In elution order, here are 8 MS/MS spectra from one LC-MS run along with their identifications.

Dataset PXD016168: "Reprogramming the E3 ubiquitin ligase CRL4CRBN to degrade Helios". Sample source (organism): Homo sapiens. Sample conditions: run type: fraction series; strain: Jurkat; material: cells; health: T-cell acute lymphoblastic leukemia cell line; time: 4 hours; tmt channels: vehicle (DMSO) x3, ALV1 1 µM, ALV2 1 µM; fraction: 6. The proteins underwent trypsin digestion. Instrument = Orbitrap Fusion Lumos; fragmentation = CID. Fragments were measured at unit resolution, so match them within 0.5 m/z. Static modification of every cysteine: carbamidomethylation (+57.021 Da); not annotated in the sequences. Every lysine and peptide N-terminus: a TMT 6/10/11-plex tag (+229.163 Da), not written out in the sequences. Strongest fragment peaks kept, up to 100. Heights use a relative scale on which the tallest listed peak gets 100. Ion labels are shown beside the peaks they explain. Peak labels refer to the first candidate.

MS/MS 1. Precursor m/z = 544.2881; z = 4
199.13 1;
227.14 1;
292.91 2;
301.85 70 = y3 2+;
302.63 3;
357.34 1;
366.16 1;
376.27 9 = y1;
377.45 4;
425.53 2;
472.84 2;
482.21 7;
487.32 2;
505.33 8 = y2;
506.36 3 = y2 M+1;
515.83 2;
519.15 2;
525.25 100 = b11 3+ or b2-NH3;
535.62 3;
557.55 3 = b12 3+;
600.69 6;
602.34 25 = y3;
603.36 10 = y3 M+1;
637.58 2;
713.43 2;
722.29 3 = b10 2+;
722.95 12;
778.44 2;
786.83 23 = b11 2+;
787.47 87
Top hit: RRPDQM[Oxidation]EDGLEPEK, probability 0.90

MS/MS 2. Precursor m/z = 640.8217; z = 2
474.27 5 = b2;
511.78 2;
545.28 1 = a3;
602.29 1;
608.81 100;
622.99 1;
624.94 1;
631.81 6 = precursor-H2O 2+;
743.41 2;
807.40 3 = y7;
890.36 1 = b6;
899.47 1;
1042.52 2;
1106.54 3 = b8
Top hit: EDVM[Oxidation]GITDR, probability 0.90

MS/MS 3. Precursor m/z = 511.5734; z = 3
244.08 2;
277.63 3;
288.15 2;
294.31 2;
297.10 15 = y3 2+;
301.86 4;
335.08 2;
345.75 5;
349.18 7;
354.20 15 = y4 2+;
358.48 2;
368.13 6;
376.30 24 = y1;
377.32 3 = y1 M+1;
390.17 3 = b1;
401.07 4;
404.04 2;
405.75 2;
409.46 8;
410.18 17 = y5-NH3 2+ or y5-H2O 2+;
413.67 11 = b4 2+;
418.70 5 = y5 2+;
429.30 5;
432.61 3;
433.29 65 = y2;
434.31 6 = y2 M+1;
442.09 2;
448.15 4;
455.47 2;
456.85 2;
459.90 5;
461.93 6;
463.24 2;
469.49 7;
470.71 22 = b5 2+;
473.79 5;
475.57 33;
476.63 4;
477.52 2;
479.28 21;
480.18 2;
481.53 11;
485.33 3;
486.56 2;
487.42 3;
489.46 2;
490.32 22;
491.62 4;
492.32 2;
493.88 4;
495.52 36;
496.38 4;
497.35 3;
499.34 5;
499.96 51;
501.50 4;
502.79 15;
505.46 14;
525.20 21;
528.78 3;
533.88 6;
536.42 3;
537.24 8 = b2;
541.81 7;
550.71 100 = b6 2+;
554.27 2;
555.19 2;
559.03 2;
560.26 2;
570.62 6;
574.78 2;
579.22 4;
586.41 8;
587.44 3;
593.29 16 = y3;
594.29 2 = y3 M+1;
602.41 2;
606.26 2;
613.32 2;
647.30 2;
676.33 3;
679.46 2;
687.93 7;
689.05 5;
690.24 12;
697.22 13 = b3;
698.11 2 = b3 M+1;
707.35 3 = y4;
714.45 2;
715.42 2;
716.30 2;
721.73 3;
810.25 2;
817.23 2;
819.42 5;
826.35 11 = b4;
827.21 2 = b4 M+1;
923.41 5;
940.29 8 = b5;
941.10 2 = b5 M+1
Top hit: CFCENCGK, probability 0.99

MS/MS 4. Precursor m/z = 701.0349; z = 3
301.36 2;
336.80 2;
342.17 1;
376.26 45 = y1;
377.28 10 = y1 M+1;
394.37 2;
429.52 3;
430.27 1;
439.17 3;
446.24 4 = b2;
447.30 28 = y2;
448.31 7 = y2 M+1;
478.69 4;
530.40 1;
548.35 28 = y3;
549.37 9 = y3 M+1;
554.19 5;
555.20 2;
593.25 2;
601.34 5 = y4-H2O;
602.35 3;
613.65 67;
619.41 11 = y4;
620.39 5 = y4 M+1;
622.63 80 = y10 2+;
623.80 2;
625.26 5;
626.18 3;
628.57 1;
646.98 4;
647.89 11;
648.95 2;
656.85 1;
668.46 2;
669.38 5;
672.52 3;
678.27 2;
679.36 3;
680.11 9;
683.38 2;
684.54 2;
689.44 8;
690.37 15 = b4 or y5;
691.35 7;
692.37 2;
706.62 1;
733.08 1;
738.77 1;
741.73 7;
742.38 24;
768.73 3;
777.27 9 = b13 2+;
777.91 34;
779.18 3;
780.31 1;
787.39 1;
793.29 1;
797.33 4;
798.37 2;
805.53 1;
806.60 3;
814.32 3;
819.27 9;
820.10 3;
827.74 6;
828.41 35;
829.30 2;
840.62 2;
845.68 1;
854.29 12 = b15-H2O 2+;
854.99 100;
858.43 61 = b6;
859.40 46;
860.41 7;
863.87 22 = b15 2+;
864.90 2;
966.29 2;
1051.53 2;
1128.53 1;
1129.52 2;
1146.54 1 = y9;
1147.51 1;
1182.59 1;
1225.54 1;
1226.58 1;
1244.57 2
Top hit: SEPFPAPPEDDAATAK, probability 0.99

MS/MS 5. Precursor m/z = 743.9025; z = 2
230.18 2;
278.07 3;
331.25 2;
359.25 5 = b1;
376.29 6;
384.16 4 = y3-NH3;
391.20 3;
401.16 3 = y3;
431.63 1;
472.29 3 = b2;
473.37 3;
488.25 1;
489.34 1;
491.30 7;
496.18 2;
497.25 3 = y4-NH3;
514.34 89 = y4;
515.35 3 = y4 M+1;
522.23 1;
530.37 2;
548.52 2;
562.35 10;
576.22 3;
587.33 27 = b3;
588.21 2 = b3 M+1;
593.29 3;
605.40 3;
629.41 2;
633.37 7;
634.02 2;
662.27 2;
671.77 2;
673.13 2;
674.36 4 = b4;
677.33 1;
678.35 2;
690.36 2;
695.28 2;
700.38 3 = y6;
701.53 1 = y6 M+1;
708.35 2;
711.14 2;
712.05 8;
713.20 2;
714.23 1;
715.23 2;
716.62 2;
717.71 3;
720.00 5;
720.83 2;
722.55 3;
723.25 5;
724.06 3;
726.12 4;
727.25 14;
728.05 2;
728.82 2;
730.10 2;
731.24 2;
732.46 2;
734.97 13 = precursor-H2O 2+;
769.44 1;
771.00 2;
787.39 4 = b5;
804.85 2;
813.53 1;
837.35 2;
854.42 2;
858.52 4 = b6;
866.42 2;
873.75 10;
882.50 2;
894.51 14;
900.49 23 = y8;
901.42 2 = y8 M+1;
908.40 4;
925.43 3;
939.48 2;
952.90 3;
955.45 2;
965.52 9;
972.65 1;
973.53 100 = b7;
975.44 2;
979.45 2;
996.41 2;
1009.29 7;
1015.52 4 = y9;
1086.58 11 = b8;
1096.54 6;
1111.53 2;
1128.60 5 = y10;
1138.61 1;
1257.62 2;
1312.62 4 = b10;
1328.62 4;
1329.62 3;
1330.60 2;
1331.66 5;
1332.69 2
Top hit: ELDSLADLPER, probability 0.99

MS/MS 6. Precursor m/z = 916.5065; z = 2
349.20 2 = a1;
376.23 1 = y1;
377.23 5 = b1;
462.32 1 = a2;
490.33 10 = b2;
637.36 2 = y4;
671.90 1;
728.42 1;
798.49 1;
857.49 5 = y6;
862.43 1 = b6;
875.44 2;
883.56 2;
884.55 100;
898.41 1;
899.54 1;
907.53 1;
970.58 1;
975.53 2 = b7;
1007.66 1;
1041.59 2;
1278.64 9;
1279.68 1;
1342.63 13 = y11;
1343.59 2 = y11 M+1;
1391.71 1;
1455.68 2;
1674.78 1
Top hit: FLPGM[Oxidation]AIGYSSSK, probability 0.99

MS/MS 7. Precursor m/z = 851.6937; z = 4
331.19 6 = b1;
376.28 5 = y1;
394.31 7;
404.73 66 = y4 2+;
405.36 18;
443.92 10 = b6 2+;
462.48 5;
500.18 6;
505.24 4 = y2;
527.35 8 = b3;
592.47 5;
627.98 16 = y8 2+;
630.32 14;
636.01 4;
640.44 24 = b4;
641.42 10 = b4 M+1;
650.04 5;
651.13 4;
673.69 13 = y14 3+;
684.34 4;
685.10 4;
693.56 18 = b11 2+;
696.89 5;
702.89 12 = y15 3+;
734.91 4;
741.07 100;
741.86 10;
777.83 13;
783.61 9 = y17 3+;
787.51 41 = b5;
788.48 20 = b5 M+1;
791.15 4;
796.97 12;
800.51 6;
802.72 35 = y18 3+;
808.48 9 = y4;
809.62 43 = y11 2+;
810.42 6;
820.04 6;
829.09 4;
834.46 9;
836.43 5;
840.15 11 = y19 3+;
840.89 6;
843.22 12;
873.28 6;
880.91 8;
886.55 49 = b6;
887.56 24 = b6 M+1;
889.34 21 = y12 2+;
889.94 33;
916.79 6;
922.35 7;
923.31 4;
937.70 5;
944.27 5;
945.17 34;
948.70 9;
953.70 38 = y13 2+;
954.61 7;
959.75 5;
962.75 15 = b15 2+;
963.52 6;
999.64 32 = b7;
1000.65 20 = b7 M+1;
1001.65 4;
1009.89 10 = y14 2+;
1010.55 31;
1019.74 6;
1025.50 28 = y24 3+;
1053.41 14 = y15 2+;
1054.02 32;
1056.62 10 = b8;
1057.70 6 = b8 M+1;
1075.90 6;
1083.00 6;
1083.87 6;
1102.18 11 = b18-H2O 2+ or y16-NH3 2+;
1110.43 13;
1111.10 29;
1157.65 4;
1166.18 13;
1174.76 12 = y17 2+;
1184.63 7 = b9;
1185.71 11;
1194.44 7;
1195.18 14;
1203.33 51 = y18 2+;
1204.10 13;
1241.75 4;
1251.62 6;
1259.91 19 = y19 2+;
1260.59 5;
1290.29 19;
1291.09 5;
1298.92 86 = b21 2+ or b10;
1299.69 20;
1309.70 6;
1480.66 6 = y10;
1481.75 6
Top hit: TPVLFVIGQNSLQCHPEAMEDFREK, probability 0.99

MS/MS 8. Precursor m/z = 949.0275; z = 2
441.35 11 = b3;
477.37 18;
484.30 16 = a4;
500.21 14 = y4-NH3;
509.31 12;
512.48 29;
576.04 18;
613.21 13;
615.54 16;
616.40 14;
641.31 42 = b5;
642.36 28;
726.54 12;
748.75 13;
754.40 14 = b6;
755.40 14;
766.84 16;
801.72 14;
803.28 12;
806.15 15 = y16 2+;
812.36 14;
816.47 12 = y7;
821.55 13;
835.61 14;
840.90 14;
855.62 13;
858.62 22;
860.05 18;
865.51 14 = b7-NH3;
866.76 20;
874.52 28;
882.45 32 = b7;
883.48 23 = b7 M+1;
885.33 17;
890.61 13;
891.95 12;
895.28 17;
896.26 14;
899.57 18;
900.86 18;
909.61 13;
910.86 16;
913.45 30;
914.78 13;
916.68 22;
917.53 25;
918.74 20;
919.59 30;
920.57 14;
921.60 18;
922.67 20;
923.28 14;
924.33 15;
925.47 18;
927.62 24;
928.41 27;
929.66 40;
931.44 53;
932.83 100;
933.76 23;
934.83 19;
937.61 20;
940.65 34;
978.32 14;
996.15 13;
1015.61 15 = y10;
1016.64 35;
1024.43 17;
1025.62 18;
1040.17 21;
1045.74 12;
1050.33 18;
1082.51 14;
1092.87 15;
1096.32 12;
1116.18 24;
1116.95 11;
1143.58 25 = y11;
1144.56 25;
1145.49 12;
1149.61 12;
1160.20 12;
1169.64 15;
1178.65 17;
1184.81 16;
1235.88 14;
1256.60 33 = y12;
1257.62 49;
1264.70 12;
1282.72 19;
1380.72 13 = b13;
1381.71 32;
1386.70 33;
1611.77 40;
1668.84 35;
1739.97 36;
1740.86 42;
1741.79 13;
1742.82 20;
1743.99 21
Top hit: GPGAELQAAGSLVWGVR, probability 0.90